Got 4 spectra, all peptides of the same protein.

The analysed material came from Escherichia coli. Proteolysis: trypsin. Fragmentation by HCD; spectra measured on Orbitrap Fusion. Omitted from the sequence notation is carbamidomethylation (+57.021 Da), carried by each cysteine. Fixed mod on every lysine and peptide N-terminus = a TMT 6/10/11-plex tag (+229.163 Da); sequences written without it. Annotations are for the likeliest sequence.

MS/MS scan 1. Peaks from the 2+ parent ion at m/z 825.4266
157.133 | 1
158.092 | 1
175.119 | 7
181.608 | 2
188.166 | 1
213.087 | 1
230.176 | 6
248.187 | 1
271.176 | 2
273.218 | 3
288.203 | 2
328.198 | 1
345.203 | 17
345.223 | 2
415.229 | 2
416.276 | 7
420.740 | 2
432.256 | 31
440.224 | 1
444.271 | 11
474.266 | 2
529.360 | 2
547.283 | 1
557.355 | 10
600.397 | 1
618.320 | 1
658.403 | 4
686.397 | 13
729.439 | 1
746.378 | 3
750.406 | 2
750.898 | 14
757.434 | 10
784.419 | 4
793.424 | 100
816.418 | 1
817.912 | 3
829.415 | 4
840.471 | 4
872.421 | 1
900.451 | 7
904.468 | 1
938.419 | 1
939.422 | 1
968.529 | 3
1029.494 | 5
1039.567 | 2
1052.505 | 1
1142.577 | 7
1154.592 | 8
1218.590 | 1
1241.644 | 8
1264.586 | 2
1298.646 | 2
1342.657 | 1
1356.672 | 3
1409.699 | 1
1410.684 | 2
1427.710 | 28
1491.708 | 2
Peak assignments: 175.12 (y1) | 288.20 (y2) | 345.22 (y3) | 432.26 (y4) | 547.28 (y5) | 618.32 (y6) | 746.38 (y7) | 345.20 (b1) | 444.27 (b2) | 557.36 (b3) | 686.40 (b4) | 757.43 (b5) | 904.47 (b6) | 1218.59 (b9) | 158.09 (y1-NH3) | 271.18 (y2-NH3) | 328.20 (y3-NH3) | 415.23 (y4-NH3) | 829.42 (y8-CH4SO) | 900.45 (y9-CH4SO) | 1029.49 (y10-CH4SO) | 1142.58 (y11-CH4SO) | 1241.64 (y12-CH4SO) | 840.47 (b6-CH4SO) | 968.53 (b7-CH4SO) | 1039.57 (b8-CH4SO) | 1154.59 (b9-CH4SO) | 1298.65 (b11-CH4SO) | 416.28 (a2) | 529.36 (a3) | 729.44 (a5) | 793.42 (precursor-CH4SO²⁺) | 816.42 (precursor-H2O²⁺)
Peptide: DVLEAM[Oxidation]QADSGIR
Probability correct: 99%
Competing matches: nothing close

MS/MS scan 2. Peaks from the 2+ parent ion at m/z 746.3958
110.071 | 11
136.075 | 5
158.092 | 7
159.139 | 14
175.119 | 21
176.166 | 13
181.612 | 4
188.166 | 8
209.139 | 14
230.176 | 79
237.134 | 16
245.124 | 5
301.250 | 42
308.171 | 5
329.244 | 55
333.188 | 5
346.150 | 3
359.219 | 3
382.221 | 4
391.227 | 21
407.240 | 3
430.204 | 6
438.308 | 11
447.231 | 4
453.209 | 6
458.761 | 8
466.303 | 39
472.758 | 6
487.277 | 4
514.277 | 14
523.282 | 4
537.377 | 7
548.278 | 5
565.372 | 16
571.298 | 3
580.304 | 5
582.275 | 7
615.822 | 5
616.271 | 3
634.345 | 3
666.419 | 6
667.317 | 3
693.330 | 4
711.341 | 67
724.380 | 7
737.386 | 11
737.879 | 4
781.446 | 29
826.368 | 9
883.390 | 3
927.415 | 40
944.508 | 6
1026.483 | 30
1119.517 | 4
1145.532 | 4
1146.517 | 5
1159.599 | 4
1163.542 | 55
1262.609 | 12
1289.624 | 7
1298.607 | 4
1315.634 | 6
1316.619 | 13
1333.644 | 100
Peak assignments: 175.12 (y1) | 333.19 (y3) | 447.23 (y4) | 548.28 (y5) | 711.34 (y6) | 826.37 (y7) | 927.42 (y8) | 1026.48 (y9) | 1163.54 (y10) | 582.28 (y10²⁺) | 329.24 (b1) | 466.30 (b2) | 565.37 (b3) | 666.42 (b4) | 781.45 (b5) | 391.23 (b5²⁺) | 944.51 (b6) | 472.76 (b6²⁺) | 523.28 (b7²⁺) | 1159.60 (b8) | 580.30 (b8²⁺) | 615.82 (b9²⁺) | 158.09 (y1-NH3) | 245.12 (y2-NH3) | 430.20 (y4-NH3) | 693.33 (y6-H2O) | 1145.53 (y10-H2O) | 1146.52 (y10-NH3) | 382.22 (b5-H2O²⁺) | 514.28 (b7-H2O²⁺) | 571.30 (b8-H2O²⁺) | 301.25 (a1) | 438.31 (a2) | 537.38 (a3) | 737.39 (precursor-H2O²⁺) | 737.88 (precursor-NH3²⁺) | 209.14 (internal HV-CO) | 237.13 (internal HV) | 453.21 (internal HVTD) | 110.07 (imm H) | 136.08 (imm Y)
Peptide: VHVTDYTNASR
Probability correct: 99%
Competing matches: nothing close

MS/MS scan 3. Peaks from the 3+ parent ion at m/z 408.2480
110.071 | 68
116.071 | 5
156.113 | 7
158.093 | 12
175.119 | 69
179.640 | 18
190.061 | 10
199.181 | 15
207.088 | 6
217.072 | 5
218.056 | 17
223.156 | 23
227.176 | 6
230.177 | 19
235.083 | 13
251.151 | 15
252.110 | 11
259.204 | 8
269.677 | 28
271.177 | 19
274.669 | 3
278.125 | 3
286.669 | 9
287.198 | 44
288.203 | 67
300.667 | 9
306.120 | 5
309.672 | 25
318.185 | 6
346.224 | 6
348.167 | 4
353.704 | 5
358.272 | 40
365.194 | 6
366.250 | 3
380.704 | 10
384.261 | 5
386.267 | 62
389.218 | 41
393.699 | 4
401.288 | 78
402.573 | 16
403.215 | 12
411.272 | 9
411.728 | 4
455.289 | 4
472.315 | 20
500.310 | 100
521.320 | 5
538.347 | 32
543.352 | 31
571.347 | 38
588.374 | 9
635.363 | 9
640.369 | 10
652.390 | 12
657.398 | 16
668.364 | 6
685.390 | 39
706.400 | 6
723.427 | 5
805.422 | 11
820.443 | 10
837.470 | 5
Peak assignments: 175.12 (y1) | 288.20 (y2) | 401.29 (y3) | 538.35 (y4) | 269.68 (y4²⁺) | 652.39 (y5) | 723.43 (y6) | 837.47 (y7) | 685.39 (b5) | 411.73 (b6²⁺) | 158.09 (y1-NH3) | 271.18 (y2-NH3) | 384.26 (y3-NH3) | 521.32 (y4-NH3) | 635.36 (y5-NH3) | 318.19 (y5-NH3²⁺) | 706.40 (y6-NH3) | 353.70 (y6-NH3²⁺) | 820.44 (y7-NH3) | 668.36 (b5-NH3) | 805.42 (b6-NH3) | 403.22 (b6-NH3²⁺) | 402.57 (precursor-NH3³⁺) | 199.18 (internal II-CO) | 223.16 (internal HI-CO) | 227.18 (internal II) | 251.15 (internal HI) | 252.11 (internal NH) | 365.19 (internal NHI) | 110.07 (imm H)
Peptide: GVNANHIIR
Probability correct: 99%
Competing matches: nothing close

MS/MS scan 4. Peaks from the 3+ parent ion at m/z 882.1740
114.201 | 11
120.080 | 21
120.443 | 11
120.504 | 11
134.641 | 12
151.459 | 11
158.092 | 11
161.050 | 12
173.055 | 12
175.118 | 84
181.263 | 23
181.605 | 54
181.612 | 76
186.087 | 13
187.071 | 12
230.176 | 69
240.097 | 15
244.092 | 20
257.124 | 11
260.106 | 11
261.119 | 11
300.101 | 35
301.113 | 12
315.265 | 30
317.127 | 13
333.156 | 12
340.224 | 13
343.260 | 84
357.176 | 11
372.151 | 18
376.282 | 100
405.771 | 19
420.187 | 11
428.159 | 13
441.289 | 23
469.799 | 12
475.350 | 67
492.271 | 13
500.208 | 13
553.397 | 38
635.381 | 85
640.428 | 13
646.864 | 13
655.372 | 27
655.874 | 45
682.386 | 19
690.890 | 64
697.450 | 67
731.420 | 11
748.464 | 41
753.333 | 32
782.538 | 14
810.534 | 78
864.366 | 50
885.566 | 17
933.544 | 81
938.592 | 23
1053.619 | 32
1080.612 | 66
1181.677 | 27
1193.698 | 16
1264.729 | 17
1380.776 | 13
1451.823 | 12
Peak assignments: 376.28 (y1) | 475.35 (y2) | 635.38 (y3) | 748.46 (y4) | 933.54 (y6) | 1080.61 (y7) | 1193.70 (y8) | 1264.73 (y9) | 343.26 (b1) | 553.40 (b3) | 640.43 (b4) | 697.45 (b5) | 810.53 (b6) | 938.59 (b8) | 1053.62 (b9) | 1181.68 (b10) | 1380.78 (b12) | 1451.82 (b13) | 315.27 (a1) | 782.54 (a6) | 158.09 (internal GQ-CO) | 173.06 (internal GD) | 186.09 (internal GQ) | 244.09 (internal DQ) | 257.12 (internal QQ) | 260.11 (internal CV) | 333.16 (internal FGQ) | 120.08 (imm F)
Peptide: IPISGIAGDQQAALFGQLCVK
Probability correct: 99%
Competing matches: nothing close

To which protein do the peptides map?
Glycerol kinase (glpK, P0A6F4).

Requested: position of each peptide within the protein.
VHVTDYTNASR (179-189), IPISGIAGDQQAALFGQLCVK (238-258), GVNANHIIR (371-379), DVLEAMQADSGIR (391-403).

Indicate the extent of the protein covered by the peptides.
They cover 54 of 502 residues (11%).